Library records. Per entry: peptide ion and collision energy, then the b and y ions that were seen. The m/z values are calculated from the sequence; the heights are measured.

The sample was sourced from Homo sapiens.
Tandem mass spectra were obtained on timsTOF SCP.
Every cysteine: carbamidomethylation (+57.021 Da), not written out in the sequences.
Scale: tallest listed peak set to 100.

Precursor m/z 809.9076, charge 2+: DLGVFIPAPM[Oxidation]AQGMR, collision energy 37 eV
• 286.140 -- 31 [b3+]
• 385.208 -- 66 [b4+]
• 532.277 -- 51 [b5+]
• 645.361 -- 100 [b6+]
• 806.365 -- 7 [y7+]
• 910.503 -- 66 [b9+]
• 974.455 -- 38 [y9+]

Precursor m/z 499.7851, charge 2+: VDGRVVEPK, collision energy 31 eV
• 244.166 -- 14 [y2+]
• 373.208 -- 7 [y3+]
• 428.225 -- 19 [b4+]
• 472.277 -- 10 [y4+]
• 527.294 -- 13 [b5+]
• 571.345 -- 11 [y5+]
• 626.362 -- 20 [b6+]
• 727.446 -- 10 [y6+]
• 755.405 -- 100 [b7+]
• 784.468 -- 18 [y7+]
• 852.457 -- 7 [b8+]
• 899.495 -- 11 [y8+]

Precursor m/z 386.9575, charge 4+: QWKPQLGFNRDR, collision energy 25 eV
• 290.146 -- 45 [y2+]
• 354.183 -- 52 [y5++]
• 382.694 -- 78 [y6++]
• 439.236 -- 50 [y7++]
• 503.265 -- 42 [y8++]
• 540.293 -- 27 [b4+]
• 551.791 -- 100 [y9++]
• 615.839 -- 46 [y10++]
• 707.358 -- 17 [y5+]
• 764.380 -- 49 [y6+]

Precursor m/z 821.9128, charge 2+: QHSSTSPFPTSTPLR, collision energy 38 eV
• 266.125 -- 100 [b2+]
• 353.157 -- 47 [b3+]
• 385.256 -- 57 [y3+]
• 440.189 -- 53 [b4+]
• 628.269 -- 42 [b6+]
• 674.383 -- 33 [y6+]
• 725.321 -- 44 [b7+]
• 771.436 -- 64 [y7+]
• 918.504 -- 73 [y8+]
• 1015.557 -- 37 [y9+]
• 1102.589 -- 41 [y10+]
• 1377.701 -- 30 [y13+]

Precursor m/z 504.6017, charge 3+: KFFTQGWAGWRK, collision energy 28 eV
• 303.214 -- 19 [y2+]
• 309.180 -- 26 [y5++]
• 402.219 -- 22 [y6++]
• 423.239 -- 19 [b3+]
• 430.730 -- 26 [y7++]
• 489.293 -- 31 [y3+]
• 494.759 -- 36 [y8++]
• 524.287 -- 15 [b4+]
• 545.283 -- 24 [y9++]
• 546.315 -- 38 [y4+]
• 617.352 -- 100 [y5+]
• 618.817 -- 34 [y10++]
• 652.345 -- 10 [b5+]
• 692.352 -- 37 [y11++]
• 709.367 -- 15 [b6+]
• 803.431 -- 14 [y6+]
• 860.453 -- 17 [y7+]
• 895.446 -- 4 [b7+]
• 988.511 -- 12 [y8+]
• 1089.559 -- 18 [y9+]

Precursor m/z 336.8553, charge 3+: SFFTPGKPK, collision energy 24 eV
• 244.166 -- 100 [y2+]
• 372.261 -- 40 [y3+]
• 382.176 -- 34 [b3+]
• 429.282 -- 91 [y4+]
• 526.335 -- 76 [y5+]
• 627.382 -- 57 [y6+]

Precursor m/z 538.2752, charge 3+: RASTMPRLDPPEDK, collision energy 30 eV
• 262.140 -- 59 [y2+]
• 416.225 -- 58 [b4+]
• 457.255 -- 75 [b8++]
• 488.235 -- 34 [y4+]
• 514.769 -- 96 [b9++]
• 547.266 -- 42 [b5+]
• 563.295 -- 65 [b10++]
• 585.288 -- 100 [y5+]
• 676.343 -- 75 [b12++]
• 693.340 -- 66 [y12++]
• 700.315 -- 57 [y6+]
• 733.856 -- 46 [b13++]
• 800.420 -- 44 [b7+]
• 913.504 -- 14 [b8+]

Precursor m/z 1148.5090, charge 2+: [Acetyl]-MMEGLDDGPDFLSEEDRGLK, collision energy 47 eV
• 434.141 -- 86 [b3+]
• 473.319 -- 51 [y4+]
• 588.346 -- 74 [y5+]
• 717.389 -- 100 [y6+]
• 834.301 -- 74 [b7+]

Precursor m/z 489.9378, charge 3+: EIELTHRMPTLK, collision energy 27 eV
• 243.134 -- 60 [b2+]
• 373.223 -- 41 [y6++]
• 440.238 -- 38 [b7++]
• 441.753 -- 64 [y7++]
• 458.297 -- 44 [y4+]
• 492.276 -- 37 [y8++]
• 548.818 -- 100 [y9++]
• 589.338 -- 5 [y5+]
• 613.340 -- 78 [y10++]
• 669.882 -- 97 [y11++]
• 745.439 -- 55 [y6+]
• 882.498 -- 51 [y7+]
• 983.545 -- 25 [y8+]
• 1010.509 -- 5 [b8+]

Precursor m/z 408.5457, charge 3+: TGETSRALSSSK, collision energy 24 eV
• 288.119 -- 31 [b3+]
• 321.177 -- 42 [y3+]
• 352.172 -- 49 [b7++]
• 408.209 -- 27 [y4+]
• 418.235 -- 77 [y8++]
• 468.759 -- 86 [y9++]
• 533.280 -- 100 [y10++]
• 561.791 -- 82 [y11++]
• 592.330 -- 40 [y6+]
• 703.337 -- 46 [b7+]
• 835.463 -- 38 [y8+]

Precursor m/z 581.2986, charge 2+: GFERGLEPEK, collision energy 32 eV
• 276.155 -- 42 [y2+]
• 334.140 -- 51 [b3+]
• 373.208 -- 55 [y3+]
• 490.241 -- 52 [b4+]
• 502.251 -- 76 [y4+]
• 547.262 -- 42 [b5+]
• 660.346 -- 40 [b6+]
• 672.356 -- 32 [y6+]
• 789.389 -- 100 [b7+]
• 828.457 -- 30 [y7+]
• 886.442 -- 47 [b8+]
• 957.500 -- 39 [y8+]
• 1015.484 -- 39 [b9+]

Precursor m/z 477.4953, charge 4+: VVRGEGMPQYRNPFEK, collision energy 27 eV
• 276.155 -- 32 [y2+]
• 365.189 -- 62 [b7++]
• 412.267 -- 34 [b4+]
• 423.224 -- 73 [y3+]
• 477.246 -- 34 [y7++]
• 520.277 -- 32 [y4+]
• 541.275 -- 41 [y8++]
• 541.309 -- 19 [b5+]
• 589.801 -- 60 [y9++]
• 598.331 -- 100 [b6+]
• 637.327 -- 26 [b11++]
• 655.322 -- 37 [y10++]
• 694.349 -- 41 [b12++]
• 729.371 -- 21 [b7+]
• 790.421 -- 40 [y6+]
• 816.409 -- 38 [b14++]

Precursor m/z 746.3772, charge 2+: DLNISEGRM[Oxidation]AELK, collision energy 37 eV
• 260.197 -- 72 [y2+]
• 343.161 -- 37 [b3+]
• 543.277 -- 100 [b5+]
• 672.320 -- 48 [b6+]
• 820.435 -- 46 [y7+]
• 885.442 -- 39 [b8+]
• 949.477 -- 41 [y8+]
• 1232.558 -- 42 [b11+]